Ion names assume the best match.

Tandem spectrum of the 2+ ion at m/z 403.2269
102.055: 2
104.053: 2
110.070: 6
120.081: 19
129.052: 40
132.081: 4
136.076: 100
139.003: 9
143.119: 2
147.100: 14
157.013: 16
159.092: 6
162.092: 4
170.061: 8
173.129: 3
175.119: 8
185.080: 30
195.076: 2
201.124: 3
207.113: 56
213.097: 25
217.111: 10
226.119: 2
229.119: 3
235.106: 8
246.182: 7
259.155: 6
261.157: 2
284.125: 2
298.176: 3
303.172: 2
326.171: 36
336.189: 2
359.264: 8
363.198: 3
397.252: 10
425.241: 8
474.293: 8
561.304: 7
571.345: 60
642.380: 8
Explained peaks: imm. Y at 136.076 | internal DL-CO at 201.124 | a2 at 207.113 | internal DL at 229.119 | b2 at 235.106 | y2 at 246.182 | internal APD at 284.125 | internal PDL at 326.171 | y3 at 359.264 | internal PDLV at 425.241 | y4 at 474.293 | y5 at 571.345 | y6 at 642.380
Best hit: YAPDLVK (prob. 98%)
Modified residues: none
Molecular formula: C38H60N8O11
Calculated monoisotopic mass: 804.4382 Da
Precursor mass error: +1.4 ppm
Intensity explained: 55%
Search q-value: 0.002
Precursor neutral mass: 804.439 Da

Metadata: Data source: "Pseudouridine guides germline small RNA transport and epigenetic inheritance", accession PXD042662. Source organism: Arabidopsis thaliana. Conditions of this sample: extract: anti-GFP immunoprecipitation. Proteolytic enzyme: trypsin. Mass spectrometer used: Orbitrap Exploris 480.